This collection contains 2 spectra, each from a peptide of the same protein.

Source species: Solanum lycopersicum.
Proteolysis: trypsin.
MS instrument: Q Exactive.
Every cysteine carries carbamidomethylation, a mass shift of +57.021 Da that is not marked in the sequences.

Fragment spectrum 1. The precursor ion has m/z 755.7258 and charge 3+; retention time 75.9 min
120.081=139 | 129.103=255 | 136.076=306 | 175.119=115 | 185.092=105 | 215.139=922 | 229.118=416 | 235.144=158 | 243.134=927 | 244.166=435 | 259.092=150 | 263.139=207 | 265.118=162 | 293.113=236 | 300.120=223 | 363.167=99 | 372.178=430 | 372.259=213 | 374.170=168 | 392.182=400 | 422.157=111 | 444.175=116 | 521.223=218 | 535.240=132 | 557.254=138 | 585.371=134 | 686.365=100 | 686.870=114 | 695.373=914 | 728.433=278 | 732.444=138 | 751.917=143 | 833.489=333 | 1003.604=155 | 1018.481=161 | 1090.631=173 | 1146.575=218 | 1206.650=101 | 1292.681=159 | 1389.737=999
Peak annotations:
| m/z | ion |
|---|---|
| 244.166 | y2 |
| 372.259 | y3 |
| 585.371 | y5 |
| 732.444 | y6 |
| 833.489 | y7 |
| 1003.604 | y9 |
| 1090.631 | y10 |
| 1292.681 | y12 |
| 1389.737 | y13 |
| 695.373 | y13(2+) |
| 751.917 | y14(2+) |
| 243.134 | b2 |
| 372.178 | b3 |
| 535.240 | b4 |
| 129.103 | y1-18 |
| 686.365 | y13-18(2+) |
| 686.870 | y13-17(2+) |
| 215.139 | a2 |
| 185.092 | internal PS |
| 229.118 | internal VE |
| 235.144 | internal YV-28 |
| 259.092 | internal EE |
| 263.139 | internal YV |
| 265.118 | internal EY-28 |
| 293.113 | internal EY |
| 300.120 | internal PSD |
| 363.167 | internal TFN |
| 374.170 | internal EYV-18 |
| 392.182 | internal EYV |
| 422.157 | internal EEY |
| 444.175 | internal PSDSG |
| 521.223 | internal EEYV |
| 557.254 | internal PSDSGI |
| 120.081 | imm. F |
| 136.076 | imm. Y |
Proposed sequence: LEEYVEIPSDSGITFNVKPK
Reliability: 99%

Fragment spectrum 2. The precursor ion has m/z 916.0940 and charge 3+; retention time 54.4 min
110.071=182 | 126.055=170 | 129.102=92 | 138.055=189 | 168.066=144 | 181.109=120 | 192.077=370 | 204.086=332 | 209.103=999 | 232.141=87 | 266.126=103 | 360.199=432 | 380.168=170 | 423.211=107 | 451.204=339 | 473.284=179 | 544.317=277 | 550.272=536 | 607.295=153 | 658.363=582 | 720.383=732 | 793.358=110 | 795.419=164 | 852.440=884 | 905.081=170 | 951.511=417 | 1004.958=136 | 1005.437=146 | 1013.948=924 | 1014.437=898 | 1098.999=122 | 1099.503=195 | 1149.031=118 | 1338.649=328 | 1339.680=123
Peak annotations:
| m/z | ion |
|---|---|
| 232.141 | y2 |
| 360.199 | y4 |
| 473.284 | y5 |
| 544.317 | y6 |
| 658.363 | y7 |
| 795.419 | y8 |
| 852.440 | y9 |
| 951.511 | y10 |
| 1338.649 | y14 |
| 1013.948 | y20(2+) |
| 1098.999 | y22(2+) |
| 209.103 | b2 |
| 266.126 | b3 |
| 380.168 | b4 |
| 451.204 | b5 |
| 550.272 | b6 |
| 607.295 | b7 |
| 720.383 | b8 |
| 1005.437 | y20-17(2+) |
| 181.109 | a2 |
| 423.211 | a5 |
| 110.071 | imm. H |
| 1099.503 | y22(2+) 13C |
Proposed sequence: AHGNAVGLPTEDDMGNSEVGHNALGAGR
Reliability: 99%

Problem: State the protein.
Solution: phosphoglycerate mutase (2,3-diphosphoglycerate-independent) (LOC101248497, A0A3Q7H9K1).

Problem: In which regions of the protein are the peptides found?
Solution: AHGNAVGLPTEDDMGNSEVGHNALGAGR (65-92), LEEYVEIPSDSGITFNVKPK (381-400).

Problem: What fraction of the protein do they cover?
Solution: Sequence coverage is 9% (48 of 559 residues).